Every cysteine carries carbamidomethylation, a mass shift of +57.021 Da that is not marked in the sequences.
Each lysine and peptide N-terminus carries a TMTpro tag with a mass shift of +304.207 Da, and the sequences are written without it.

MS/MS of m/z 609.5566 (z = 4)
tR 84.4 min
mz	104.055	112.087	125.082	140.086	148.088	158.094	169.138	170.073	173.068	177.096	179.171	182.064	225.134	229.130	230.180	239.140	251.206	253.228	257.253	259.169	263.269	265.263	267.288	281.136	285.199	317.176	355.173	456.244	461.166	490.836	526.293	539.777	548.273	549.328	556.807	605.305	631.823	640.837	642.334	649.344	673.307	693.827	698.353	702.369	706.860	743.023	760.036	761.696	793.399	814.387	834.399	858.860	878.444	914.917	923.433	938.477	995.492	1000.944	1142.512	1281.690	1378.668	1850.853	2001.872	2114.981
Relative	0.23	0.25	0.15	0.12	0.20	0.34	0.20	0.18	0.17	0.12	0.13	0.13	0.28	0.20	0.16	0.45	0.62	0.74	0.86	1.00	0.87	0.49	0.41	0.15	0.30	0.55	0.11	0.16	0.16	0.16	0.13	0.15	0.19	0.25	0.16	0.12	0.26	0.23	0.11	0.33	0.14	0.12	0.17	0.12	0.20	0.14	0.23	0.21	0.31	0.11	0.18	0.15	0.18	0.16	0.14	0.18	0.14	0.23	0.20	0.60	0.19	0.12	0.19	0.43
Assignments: 104.055 Imm-M, 112.087 Imm-R-17, 158.094 y1-17, 548.273 y5, 549.328 b2, 605.305 y6, 640.837 y11-17(2+), 649.344 y11(2+), 673.307 y17(3+), 698.353 y12-17(2+), 706.860 y12(2+), 793.399 b4, 938.477 y9-17, 1000.944 y17-17(2+)
Call: LMEDTEDWRPRPGTGQSR
Est. probability: 0.90
Calculated mass: 2434.1984 Da; Precursor error: -0.5 ppm; Explained intensity: 19%; Backbone bonds with an ion: 7 of 17; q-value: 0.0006; Observed mass: 2434.197 Da

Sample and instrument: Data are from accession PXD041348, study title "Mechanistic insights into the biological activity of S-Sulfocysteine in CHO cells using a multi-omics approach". The sample under study is from Cricetulus griseus. Experimental condition: run type: fraction series; strain: CHO-K1 GS; material: cells; extract: tryptic peptides, high pH reversed-phase fraction; fraction: fraction 2. The peptides come from proteins digested with trypsin. The instrument in this experiment was timsTOF Pro.